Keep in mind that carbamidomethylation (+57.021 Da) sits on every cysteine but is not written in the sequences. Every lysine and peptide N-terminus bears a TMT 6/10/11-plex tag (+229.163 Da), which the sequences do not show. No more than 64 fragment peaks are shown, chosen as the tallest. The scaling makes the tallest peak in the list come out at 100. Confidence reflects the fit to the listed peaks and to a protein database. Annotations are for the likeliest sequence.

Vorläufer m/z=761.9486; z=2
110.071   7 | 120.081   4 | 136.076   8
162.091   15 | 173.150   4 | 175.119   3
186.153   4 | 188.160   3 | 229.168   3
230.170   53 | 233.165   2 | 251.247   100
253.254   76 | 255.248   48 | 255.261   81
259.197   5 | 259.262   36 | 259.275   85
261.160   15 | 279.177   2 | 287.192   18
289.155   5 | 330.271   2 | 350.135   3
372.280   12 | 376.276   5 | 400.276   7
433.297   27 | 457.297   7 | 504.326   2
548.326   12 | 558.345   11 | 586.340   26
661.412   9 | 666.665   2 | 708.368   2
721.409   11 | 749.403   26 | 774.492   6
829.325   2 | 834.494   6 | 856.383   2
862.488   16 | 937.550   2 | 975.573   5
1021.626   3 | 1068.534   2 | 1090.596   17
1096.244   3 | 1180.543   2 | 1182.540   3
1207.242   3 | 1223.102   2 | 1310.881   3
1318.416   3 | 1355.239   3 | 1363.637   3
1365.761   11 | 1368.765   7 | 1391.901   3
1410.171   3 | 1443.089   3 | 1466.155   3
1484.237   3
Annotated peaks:
376.28: y1
433.30: y2
548.33: y3
661.41: y4
774.49: y5
937.55: y6
287.19: b1
400.28: b2
457.30: b3
586.34: b4
749.40: b5
862.49: b6
975.57: b7
1090.60: b8
259.20: a1
372.28: a2
558.35: a4
721.41: a5
834.49: a6
350.14: int(GEY)
136.08: immonium Y
230.17: tag ion
Interpretation: GLGEYLLDGK
Confidence: high, 99%
Theoretical neutral mass: 1521.8808 Da
Mass error: +1.2 ppm
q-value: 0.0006
Measured neutral mass: 1521.883 Da
Residues the ladder does not order: none

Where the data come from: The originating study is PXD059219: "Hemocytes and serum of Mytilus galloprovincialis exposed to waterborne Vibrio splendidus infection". The sample was sourced from Mytilus galloprovincialis. Sample details: run type: fraction series; material: hemocytes; tmt mix: 5 control and 5 Vibrio splendidus infected pools; fraction: high pH fraction 5. Proteolysis was carried out with trypsin. Measured on LTQ Orbitrap Elite.